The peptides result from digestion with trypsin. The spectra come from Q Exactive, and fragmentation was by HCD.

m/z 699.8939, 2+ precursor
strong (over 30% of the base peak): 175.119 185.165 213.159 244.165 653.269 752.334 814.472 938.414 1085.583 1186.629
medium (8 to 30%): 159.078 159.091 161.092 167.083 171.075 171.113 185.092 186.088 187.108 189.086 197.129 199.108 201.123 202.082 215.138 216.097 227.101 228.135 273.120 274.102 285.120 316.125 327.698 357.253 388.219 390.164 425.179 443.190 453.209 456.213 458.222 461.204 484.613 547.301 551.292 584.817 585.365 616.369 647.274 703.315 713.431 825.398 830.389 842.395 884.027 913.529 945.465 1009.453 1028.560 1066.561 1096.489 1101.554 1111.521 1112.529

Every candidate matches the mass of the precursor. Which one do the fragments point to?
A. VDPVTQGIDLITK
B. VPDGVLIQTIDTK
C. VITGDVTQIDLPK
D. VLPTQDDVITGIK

Answer: C, VITGDVTQIDLPK. Per candidate, the matched b and y ions number 0 for A, 1 for B, 10 for C and 2 for D.

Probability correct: 99%
Assigned peaks:
185.165  a2+
213.159  b2+
244.165  y2+
274.102  internal TGD
357.253  y3+
458.222  internal TQID
584.817  y11-H2O++
585.365  y5+
713.431  y6+
814.472  y7+
913.529  y8+
1028.560  y9+
1085.583  y10+
1186.629  y11+